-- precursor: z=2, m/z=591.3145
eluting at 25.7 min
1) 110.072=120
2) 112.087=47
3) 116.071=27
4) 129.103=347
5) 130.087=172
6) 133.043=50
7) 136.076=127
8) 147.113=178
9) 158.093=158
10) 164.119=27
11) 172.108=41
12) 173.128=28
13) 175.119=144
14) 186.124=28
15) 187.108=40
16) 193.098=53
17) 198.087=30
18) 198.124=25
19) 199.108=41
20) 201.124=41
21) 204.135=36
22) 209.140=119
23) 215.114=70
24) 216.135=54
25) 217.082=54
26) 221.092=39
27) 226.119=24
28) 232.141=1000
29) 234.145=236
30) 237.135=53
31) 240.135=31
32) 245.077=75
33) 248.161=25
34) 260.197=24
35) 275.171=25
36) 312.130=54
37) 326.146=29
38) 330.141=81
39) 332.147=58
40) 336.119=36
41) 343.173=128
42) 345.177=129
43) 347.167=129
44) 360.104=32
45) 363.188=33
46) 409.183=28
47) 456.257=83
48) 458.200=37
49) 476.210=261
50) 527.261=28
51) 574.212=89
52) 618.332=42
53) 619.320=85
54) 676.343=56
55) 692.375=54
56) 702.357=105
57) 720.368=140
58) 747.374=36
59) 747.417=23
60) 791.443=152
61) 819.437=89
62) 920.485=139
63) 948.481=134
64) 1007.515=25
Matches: {"RADLYTVESK": "99%"}
Elemental formula: C51H84N14O18; Bonds covered: 7 of 9; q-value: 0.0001; Protein match: Omega-amidase NIT2 (Nit2, Q9JHW2)
Identified fragments: 129.103 [y1-H2O], 234.145 [y2], 147.113 [y1], 130.087 [y1-NH3], 791.443 [a7], 720.368 [b6], 920.485 [a8], 948.481 [b8], 345.177 [y3-H2O], 343.173 [b3], 136.076 [Imm-Y], 702.357 [b6-H2O], 819.437 [b7], 619.320 [b5], 456.257 [b4], 216.135 [y2-H2O], 692.375 [a6], 112.087 [Imm-R-NH3], 363.188 [y3], 326.146 [b3-NH3]

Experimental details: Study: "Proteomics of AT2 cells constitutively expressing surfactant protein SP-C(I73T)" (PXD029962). Organism(s): Mus musculus. Conditions of this sample: strain: C57BL/6J; material: isolated lung alveolar type 2 cells; genotype: Sftpc I73T knock-in (I73T/CreERT). The proteins had been digested by trypsin. Mass spectrometer Q Exactive HF, fragmentation HCD.